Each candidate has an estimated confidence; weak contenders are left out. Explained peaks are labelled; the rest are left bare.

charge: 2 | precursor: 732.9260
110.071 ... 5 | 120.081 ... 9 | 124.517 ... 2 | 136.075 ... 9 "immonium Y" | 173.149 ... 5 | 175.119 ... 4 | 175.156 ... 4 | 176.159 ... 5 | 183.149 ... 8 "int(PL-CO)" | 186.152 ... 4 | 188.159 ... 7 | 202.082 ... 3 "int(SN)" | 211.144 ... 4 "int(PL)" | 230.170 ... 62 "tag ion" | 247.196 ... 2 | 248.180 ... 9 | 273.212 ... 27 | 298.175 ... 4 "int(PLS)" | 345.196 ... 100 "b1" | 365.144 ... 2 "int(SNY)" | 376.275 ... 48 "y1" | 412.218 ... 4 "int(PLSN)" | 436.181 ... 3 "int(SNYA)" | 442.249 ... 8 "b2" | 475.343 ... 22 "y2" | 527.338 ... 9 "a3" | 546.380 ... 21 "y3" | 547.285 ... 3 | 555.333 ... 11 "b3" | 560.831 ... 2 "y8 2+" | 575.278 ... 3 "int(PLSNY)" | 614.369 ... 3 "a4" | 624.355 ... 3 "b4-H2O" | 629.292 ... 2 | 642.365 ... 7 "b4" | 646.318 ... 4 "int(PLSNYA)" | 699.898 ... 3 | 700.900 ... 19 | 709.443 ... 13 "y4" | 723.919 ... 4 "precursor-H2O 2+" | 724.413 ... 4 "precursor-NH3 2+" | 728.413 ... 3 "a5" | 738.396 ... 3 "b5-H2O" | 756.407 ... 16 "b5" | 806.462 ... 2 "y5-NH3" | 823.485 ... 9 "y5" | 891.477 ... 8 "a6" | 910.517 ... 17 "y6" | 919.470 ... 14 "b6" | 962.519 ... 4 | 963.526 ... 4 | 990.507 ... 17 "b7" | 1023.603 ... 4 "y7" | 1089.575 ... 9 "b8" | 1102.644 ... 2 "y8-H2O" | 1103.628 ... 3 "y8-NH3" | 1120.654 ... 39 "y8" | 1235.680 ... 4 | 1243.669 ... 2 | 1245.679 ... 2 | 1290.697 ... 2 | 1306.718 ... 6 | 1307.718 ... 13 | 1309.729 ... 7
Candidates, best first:
1. (+229.16)-DPLSNYAVK(+229.16) (confident)
Chemical formula: C61[13C]8H111N13[15N]2O19
Error: -1.0 ppm
Matched intensity: 77%
Cleavages seen: 8 of 8
Measured neutral mass: 1463.837 Da
Order taken from the database: none

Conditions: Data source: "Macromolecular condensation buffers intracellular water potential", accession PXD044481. Sample origin: Mus musculus. Recorded for this sample: material: primary lung fibroblasts; tmt channels: control, hypoosmotic, hyperosmotic, low temperature, high temperature (duplicates) mixed in one run. Proteolytic enzyme: trypsin. Which instrument and fragmentation? Q Exactive and HCD.